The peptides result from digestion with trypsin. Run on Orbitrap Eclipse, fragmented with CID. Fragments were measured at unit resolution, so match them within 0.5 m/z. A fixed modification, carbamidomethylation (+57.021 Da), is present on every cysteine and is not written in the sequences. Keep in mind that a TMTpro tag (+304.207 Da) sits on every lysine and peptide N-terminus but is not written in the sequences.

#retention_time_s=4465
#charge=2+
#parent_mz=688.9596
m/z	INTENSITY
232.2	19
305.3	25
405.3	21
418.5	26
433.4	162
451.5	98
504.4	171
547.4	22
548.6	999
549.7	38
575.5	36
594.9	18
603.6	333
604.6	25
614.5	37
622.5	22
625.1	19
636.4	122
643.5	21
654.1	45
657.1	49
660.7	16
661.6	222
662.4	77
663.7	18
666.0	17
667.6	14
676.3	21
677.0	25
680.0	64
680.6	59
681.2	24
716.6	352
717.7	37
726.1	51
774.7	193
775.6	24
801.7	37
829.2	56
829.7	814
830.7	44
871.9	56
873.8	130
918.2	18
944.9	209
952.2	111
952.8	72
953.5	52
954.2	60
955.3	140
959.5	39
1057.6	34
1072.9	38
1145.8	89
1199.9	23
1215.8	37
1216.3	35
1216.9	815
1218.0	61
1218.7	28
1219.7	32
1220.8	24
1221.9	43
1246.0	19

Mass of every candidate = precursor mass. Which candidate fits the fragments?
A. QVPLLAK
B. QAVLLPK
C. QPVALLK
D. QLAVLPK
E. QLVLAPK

B. Ion types: b and y; matched: 3 for A, 11 for B, 4 for C, 7 for D and 5 for E.

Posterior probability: 99%
Fragment ions: 548.6 (y2); 829.7 (b5); 716.6 (b4); 603.6 (b3); 661.6 (y3); 944.9 (y6); 774.7 (y4); 504.4 (b2); 433.4 (b1); 873.8 (y5); 451.5 (y1); 662.4 (y3 M+1); 830.7 (b5 M+1); 549.7 (y2 M+1); 717.7 (b4 M+1); 801.7 (a5); 575.5 (a3); 604.6 (b3 M+1); 775.6 (y4 M+1); 643.5 (y3-H2O); 405.3 (a1)